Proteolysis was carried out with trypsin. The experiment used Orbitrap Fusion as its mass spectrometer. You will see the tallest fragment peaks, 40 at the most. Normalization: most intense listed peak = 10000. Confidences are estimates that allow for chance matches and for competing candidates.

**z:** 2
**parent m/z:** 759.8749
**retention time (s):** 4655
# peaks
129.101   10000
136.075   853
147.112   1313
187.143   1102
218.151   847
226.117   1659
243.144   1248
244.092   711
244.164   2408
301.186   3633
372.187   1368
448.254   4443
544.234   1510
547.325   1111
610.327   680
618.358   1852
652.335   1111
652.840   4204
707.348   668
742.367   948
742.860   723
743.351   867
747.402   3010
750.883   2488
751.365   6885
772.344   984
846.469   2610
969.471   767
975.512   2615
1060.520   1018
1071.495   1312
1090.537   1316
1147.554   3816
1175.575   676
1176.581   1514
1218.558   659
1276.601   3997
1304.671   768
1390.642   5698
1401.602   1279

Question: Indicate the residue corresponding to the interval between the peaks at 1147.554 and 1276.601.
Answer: The spacing of 129.047 matches glutamate (E), whose residue mass is 129.043.

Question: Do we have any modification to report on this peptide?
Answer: No.

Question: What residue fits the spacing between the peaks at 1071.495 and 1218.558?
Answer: For a gap of 147.063, the match is phenylalanine (F), with residue mass 147.068.

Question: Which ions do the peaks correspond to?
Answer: 147.112 y1, 244.164 y2, 301.186 y3, 448.254 y4, 547.325 y5, 618.358 y6, 747.402 y7, 846.469 y8, 975.512 y9, 1090.537 y10, 1147.554 y11, 1276.601 y12, 1390.642 y13, 243.144 b2, 372.187 b3, 544.234 b5, 772.344 b7, 1071.495 b10, 1218.558 b11, 129.101 y1-H2O, 226.117 b2-NH3, 751.365 p-NH3^2, 244.092 internal NE

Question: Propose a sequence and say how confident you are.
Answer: KNEGDEVEAVFGPK
Reliability: 99%

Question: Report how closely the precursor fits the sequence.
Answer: The theoretical value, m/z 759.8754, yields a relative error of -0.6 ppm.

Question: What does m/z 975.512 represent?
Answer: Ion: y9. m/z: 975.512. Corresponds to the last 9 residues (EVEAVFGPK), charge 1+.

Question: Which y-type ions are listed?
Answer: y1, y2, y3, y4, y5, y6, y7, y8, y9, y10, y11, y12 and y13.